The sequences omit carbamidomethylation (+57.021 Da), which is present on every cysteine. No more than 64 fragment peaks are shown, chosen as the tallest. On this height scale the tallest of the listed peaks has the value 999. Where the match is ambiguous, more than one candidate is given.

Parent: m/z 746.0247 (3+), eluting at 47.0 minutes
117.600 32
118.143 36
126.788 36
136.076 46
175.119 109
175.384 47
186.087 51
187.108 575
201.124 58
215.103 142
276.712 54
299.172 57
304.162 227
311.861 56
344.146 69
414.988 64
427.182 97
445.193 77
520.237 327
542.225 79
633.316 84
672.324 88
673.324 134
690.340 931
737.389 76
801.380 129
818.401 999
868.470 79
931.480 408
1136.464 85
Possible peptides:
1. DVETNIDSESTLIQGISEER at M+1 (confidence 90%)
Bonds covered: 11 of 19; Source protein: Zinc finger protein 19 (ZNF19, P17023); Taxon: Homo sapiens; Precursor neutral mass: 2235.052 Da (M+1 peak)
Explained peaks: y1 = 175.119 | internal QG = 186.087 | a2 = 187.108 | internal IS = 201.124 | b2 = 215.103 | internal IQG = 299.172 | y2 = 304.162 | b3 = 344.146 | b4-H2O = 427.182 | b4 = 445.193 | y4 = 520.237 | y5 = 633.316 | b6 = 672.324 | y6-NH3 = 673.324 | y6 = 690.340 | y7-NH3 = 801.380 | y7 = 818.401 | y8 = 931.480

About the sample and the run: The sample under study is from Homo sapiens. The digestion used trypsin. Which fragmentation method? HCD.